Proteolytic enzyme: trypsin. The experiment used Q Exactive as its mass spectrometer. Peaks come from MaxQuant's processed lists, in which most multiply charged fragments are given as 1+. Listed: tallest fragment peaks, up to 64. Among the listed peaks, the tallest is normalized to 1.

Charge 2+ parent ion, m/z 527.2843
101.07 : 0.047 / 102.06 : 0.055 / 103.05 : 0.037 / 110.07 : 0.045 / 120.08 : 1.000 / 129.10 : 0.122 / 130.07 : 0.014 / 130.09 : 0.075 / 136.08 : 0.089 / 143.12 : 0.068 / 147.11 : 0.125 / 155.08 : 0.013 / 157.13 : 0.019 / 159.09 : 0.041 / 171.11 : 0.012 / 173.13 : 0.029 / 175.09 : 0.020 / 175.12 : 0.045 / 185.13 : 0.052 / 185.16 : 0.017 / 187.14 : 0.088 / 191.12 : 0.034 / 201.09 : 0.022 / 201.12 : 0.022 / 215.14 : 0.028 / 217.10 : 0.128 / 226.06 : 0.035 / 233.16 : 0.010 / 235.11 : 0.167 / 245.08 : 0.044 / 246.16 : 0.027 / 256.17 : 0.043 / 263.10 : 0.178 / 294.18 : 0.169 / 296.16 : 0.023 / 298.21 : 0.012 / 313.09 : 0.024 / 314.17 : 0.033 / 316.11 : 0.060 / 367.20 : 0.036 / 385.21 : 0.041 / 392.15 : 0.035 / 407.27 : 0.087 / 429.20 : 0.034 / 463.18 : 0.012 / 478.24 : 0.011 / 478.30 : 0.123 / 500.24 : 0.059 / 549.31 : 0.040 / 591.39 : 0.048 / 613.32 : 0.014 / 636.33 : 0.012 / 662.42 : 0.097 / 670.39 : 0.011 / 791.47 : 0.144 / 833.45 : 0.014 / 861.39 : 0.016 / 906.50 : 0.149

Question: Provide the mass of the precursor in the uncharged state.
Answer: 1052.554 Da, the result of (m/z minus 1.00728) times 2.

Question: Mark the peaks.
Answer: 120.08 = immonium F | 263.10 = b2 | 294.18 = y2 | 235.11 = a2 | 906.50 = y8 | 791.47 = y7 | 147.11 = y1 | 478.30 = y4 | 129.10 = y1-H2O | 662.42 = y6 | 407.27 = y3 | 130.09 = y1-NH3 | 316.11 = internal DEA | 102.06 = immonium E | 185.13 = internal AI | 591.39 = y5 | 245.08 = internal DE | 256.17 = internal AIA | 385.21 = internal EAIA | 392.15 = b3 | 429.20 = internal DEAI | 314.17 = internal EAI | 296.16 = internal EAI-H2O | 201.09 = internal EA | 157.13 = internal AI-CO | 463.18 = b4 | 298.21 = internal IAL

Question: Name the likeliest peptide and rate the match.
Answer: FDEAIALFK (99%)

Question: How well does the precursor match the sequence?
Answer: Against the calculated m/z of 527.2844, the error is -0.2 ppm.

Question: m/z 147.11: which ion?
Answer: The ion at m/z 147.11 is y1, corresponding to the last residue (K), charge 1+.

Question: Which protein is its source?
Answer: Stress-induced protein sti1, putative (Tb05.26K5.210, Q57ZX0), residues 318 to 326.

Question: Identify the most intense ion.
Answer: Peak m/z 120.08 -> immonium F: the immonium ion of phenylalanine.